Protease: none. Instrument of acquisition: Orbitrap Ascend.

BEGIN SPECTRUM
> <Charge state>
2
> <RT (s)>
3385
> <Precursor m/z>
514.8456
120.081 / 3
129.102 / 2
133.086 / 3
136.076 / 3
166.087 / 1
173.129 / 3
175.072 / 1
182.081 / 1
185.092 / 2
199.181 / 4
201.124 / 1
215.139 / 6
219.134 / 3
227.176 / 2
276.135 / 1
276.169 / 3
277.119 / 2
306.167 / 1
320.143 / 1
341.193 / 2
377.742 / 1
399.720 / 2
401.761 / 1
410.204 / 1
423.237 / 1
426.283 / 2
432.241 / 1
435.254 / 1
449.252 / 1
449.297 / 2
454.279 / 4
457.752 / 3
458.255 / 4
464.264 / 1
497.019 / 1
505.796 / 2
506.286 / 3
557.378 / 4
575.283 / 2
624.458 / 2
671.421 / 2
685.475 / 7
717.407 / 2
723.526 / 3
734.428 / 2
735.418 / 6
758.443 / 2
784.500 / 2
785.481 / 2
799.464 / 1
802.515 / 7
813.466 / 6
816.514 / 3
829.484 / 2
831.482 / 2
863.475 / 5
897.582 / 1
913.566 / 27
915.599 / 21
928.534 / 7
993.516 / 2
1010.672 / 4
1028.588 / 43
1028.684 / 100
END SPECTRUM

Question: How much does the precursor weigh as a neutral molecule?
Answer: Take the m/z, subtract 1.00728, multiply what remains by 2, and you get 1027.677 Da.

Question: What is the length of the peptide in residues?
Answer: The peptide has 9 residues.

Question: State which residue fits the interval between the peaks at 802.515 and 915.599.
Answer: It works out to 113.084, which fits leucine or isoleucine (L/I) (residue mass 113.084).

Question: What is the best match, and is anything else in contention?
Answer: ILIRKVSSL
Reliability: high, 99%

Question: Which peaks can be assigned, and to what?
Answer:
219.134,y2
306.167,y3
802.515,y7
401.761,y7^2
915.599,y8
227.176,b2
624.458,b5
723.526,b6
897.582,b8
449.297,b8^2
201.124,y2-H2O
671.421,y6-H2O
784.500,y7-H2O
785.481,y7-NH3
199.181,a2
1028.684,precursor
Likely co-fragmented peptide: DPMKARVVL (2+), giving y5 557.378, y6 685.475, y7 816.514, y8 913.566